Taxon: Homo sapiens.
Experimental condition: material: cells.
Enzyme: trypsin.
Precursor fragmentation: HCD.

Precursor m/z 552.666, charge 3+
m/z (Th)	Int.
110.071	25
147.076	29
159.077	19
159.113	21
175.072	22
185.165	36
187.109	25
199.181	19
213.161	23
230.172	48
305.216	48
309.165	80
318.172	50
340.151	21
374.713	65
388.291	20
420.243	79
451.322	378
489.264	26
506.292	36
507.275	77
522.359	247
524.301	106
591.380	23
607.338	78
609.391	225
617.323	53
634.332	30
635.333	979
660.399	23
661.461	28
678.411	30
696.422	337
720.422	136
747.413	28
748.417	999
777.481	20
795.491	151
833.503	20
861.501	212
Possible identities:
1. (+304.21)-DSQLIVSSAK(+304.21), probability 99%
Calculated monoisotopic mass: 1654.9751 Da | From protein: Wings apart-like protein homolog (WAPL, Q7Z5K2) | Protein positions: 877-886 | Protein's organism: Homo sapiens | Measured neutral mass: 1654.976 Da
Ion assignments:
147.076: int. SS-CO
159.077: int. SA
159.113: int. VS-CO
175.072: int. SS
185.165: int. IV-CO
187.109: int. VS
213.161: int. IV
305.216: whole tag
420.243: b1
451.322: y1
489.264: b2-H2O
507.275: b2
522.359: y2
591.380: y3-H2O
607.338: a3
609.391: y3
617.323: b3-H2O
635.333: b3
678.411: y4-H2O
696.422: y4
720.422: a4
748.417: b4
777.481: y5-H2O
795.491: y5
833.503: a5
861.501: b5